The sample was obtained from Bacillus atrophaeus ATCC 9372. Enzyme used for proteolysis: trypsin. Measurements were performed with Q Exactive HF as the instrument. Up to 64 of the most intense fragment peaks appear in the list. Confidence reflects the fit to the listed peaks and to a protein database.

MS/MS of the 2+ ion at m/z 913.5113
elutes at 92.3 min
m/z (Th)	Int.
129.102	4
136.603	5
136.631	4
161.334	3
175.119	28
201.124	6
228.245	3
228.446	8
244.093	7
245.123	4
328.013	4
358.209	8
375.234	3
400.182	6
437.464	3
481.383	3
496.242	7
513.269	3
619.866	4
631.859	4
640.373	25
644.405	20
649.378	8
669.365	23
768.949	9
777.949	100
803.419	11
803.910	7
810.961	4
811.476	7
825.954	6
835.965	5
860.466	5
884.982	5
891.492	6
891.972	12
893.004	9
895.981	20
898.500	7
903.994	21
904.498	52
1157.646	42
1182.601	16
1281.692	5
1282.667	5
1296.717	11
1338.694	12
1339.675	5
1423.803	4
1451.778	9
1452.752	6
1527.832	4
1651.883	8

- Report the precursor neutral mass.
  In daltons, 1825.008, from (m/z − 1.00728) × 2.

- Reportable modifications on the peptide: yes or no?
  No, none to report.

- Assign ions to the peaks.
  175.119 y1 +R, 375.234 y3 +LS, 644.405 y6 +VGI, 1157.646 y11, 777.949 y14++ +QIR, 884.982 y16++ +VD, 400.182 b4, 513.269 b5 +I, 669.365 b6 +R, 1182.601 b11, 1281.692 b12 +V, 1338.694 b13 +G, 1451.778 b14 +I, 1651.883 b16 +LS, 245.123 y2-NH3, 358.209 y3-NH3, 1296.717 y12-NH3, 768.949 y14-H2O++, 496.242 b5-NH3, 129.102 a2, 904.498 parent-H2O++, 201.124 LS internal, 244.093 DQ internal

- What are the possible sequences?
  GVDQIRPLSSEVGILSR
How sure: very high, 99%

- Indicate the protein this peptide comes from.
  Polyribonucleotide nucleotidyltransferase (pnp, A0ABM5LWP3), residues 321 to 337.

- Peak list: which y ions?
  y1, y3, y6, y11, y14 and y16.